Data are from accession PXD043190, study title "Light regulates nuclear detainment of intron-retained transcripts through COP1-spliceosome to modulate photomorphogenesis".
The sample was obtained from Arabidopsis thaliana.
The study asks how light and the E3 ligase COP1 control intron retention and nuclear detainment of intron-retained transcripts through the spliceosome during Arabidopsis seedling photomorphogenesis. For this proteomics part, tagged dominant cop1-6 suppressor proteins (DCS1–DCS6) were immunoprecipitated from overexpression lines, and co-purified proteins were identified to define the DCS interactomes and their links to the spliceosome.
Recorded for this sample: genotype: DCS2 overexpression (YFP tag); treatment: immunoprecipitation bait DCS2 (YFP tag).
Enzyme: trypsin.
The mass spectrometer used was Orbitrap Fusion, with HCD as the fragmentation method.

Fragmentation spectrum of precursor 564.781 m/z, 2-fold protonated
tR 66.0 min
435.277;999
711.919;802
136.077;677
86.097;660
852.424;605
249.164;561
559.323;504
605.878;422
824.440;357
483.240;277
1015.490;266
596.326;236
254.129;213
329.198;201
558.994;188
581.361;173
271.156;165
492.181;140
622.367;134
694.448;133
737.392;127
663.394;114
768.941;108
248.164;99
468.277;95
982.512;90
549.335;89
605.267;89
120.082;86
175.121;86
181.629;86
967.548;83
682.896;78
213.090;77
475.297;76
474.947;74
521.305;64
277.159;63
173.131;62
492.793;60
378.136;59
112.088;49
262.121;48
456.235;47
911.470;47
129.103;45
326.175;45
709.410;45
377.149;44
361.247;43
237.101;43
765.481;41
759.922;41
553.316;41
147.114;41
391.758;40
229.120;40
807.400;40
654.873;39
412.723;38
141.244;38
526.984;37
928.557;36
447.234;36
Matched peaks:
imm(L/I): 86.097
imm(F): 120.082
y1-18: 129.103
imm(Y): 136.077
y1: 147.114
y2: 248.164
a2: 249.164
b2: 277.159
y3: 361.247
int(DFN): 377.149
int(DDF): 378.136
y4: 475.297
int(DDFN): 492.181
y5: 622.367
y6: 737.392
y7: 852.424
y8: 1015.490
Peptide: LYDDFNITK
Est. probability: 0.99
Molecular formula: C52H77N11O17
Matched intensity: 36%
Backbone bonds with an ion: 8 of 8
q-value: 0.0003
Termini: one end was not made by the enzyme